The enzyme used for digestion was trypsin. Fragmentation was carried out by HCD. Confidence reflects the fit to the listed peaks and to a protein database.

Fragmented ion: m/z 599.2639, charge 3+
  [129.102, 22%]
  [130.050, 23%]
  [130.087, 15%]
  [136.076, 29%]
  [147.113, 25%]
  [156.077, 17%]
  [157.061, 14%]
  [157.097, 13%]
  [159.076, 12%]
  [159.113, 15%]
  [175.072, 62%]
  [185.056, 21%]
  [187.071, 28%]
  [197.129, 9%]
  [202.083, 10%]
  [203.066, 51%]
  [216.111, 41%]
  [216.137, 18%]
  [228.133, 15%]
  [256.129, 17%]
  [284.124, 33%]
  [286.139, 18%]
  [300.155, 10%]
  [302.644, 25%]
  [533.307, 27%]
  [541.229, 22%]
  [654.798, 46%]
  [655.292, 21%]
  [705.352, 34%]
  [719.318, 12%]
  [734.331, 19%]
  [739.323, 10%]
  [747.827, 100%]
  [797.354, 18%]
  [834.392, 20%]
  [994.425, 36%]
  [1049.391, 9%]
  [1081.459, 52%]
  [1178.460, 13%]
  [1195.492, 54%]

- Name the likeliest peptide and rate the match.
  {"DSVGEINSC[Carbamidomethyl]EGDRTEK": "very high, 99%"}

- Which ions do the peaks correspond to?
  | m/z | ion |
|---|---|
| 129.102 | y1-H2O |
| 130.087 | y1-NH3 |
| 147.113 | y1 |
| 157.097 | int(VG) |
| 159.076 | int(GE-CO) |
| 175.072 | a2 |
| 185.056 | b2-H2O |
| 187.071 | int(GE) |
| 202.083 | int(NS) |
| 203.066 | b2 |
| 228.133 | int(IN) |
| 284.124 | b3-H2O |
| 286.139 | int(VGE) |
| 300.155 | int(GEI) |
| 533.307 | y4 |
| 541.229 | y9++ |
| 654.798 | y11++ |
| 705.352 | y6 |
| 719.318 | y12++ |
| 739.323 | y13-NH3++ |
| 747.827 | y13++ |
| 797.354 | y14++ |
| 834.392 | y7 |
| 994.425 | y8 |
| 1081.459 | y9 |
| 1195.492 | y10 |

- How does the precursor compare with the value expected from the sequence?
  The computed m/z is 599.2636; the error is therefore +0.5 ppm.

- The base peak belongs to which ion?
  What appears at m/z 747.827 is y13++, namely the last 13 residues (GEINSCEGDRTEK), charge 2+.

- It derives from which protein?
  Tryptophan--tRNA ligase, cytoplasmic (EmuJ_000394100, A0A068XWZ2), residues 224 to 239.